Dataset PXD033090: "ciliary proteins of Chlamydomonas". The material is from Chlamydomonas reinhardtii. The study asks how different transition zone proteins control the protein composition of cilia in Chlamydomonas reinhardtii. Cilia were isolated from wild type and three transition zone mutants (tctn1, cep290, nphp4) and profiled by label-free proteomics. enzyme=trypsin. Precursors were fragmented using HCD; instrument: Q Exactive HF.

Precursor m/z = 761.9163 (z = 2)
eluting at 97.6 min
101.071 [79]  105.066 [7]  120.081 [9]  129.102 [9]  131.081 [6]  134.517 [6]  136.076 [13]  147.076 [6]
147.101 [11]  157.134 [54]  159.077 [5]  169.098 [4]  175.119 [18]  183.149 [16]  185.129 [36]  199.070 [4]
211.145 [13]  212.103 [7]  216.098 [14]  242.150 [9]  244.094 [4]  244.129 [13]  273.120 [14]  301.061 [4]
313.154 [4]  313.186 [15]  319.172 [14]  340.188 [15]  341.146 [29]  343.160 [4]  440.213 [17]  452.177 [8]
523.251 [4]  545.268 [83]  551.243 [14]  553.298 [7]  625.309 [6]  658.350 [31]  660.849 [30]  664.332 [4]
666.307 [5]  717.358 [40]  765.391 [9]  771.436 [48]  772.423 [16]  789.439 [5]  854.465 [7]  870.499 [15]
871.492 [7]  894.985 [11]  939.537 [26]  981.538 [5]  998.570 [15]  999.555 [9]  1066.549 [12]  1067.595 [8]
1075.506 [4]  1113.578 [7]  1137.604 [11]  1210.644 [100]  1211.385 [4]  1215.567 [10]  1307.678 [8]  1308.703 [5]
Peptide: AIQPDQVLLPESGR, probability 0.99
Matched intensity: 66%; From protein: Uncharacterized protein (CHLRE_01g019900v5, A0A2K3E5Z8); Stretches of unproven order: A1-I2, P10-E11, S12-G13
Peak assignments: 1210.644 = y11 | 545.268 = y5 | 101.071 = imm Q | 157.134 = a2 | 771.436 = y7 | 185.129 = b2 | 658.350 = y6 | 660.849 = y12-H2O^2 | 341.146 = internal QPD | 175.119 = y1 | 440.213 = internal PDQV | 183.149 = internal LP-CO | 998.570 = y9 | 313.186 = b3 | 870.499 = y8 | 340.188 = internal LPE | 319.172 = y3 | 216.098 = internal DQ-CO | 211.145 = internal LP | 242.150 = internal IQ | 553.298 = internal PDQVL | 1113.578 = y10 | 981.538 = y9-NH3 | 244.094 = internal DQ | 343.160 = internal DQV